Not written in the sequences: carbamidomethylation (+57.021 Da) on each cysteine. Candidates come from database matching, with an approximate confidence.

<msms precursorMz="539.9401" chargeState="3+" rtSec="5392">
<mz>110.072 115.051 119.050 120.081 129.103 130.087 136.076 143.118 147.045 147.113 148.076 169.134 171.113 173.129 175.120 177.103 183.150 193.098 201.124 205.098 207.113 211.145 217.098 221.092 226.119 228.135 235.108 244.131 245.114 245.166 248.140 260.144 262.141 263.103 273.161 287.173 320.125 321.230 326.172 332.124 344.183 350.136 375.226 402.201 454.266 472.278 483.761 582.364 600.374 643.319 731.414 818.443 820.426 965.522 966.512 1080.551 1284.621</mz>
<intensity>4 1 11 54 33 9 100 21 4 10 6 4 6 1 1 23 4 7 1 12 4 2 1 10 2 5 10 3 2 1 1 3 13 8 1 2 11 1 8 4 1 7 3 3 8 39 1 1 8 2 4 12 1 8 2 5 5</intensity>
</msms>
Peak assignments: 147.113 (y1 +K), 262.141 (y2 +D), 375.226 (y3 +L), 472.278 (y4 +P), 600.374 (y5 +K), 731.414 (y6 +M), 818.443 (y7 +S), 965.522 (y8 +F), 1080.551 (y9 +D), 1284.621 (y11 +GF), 221.092 (b2 +YG), 129.103 (y1-H2O), 130.087 (y1-NH3), 244.131 (y2-H2O), 245.114 (y2-NH3), 454.266 (y4-H2O), 582.364 (y5-H2O), 193.098 (a2), 143.118 (internal GI-CO), 171.113 (internal GI), 177.103 (internal GF-CO), 183.150 (internal PL-CO), 205.098 (internal GF), 207.113 (internal FS-CO), 211.145 (internal PL), 217.098 (internal FS-H2O), 228.135 (internal GIG), 235.108 (internal FS), 260.144 (internal MK), 263.103 (internal FD), 320.125 (internal GFD), 326.172 (internal PLD), 332.124 (internal DFS-H2O), 350.136 (internal DFS), 120.081 (immonium F), 136.076 (immonium Y)
ID: YGIGFDFSMKPLDK
Confidence in the match: very strong
Other contenders: none
Modifications: none
Formula: C76H112N16O21S
Precursor error: +4.7 ppm
Protein match: Major surface protein (HMPREF9195_00983, A0AA87NTL4)
Protein positions: 265-278
Order taken from the database: Y1-G2, G4-F5

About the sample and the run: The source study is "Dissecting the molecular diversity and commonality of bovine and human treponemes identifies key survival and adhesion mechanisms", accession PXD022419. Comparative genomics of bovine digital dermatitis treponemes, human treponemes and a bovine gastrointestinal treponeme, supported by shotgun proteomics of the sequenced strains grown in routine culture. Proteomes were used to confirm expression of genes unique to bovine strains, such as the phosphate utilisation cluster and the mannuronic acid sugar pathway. Experimental condition: organism: Treponema sp. T19; material: cell pellet. The protein sample was treated with trypsin for digestion. Acquisition was done on Q Exactive.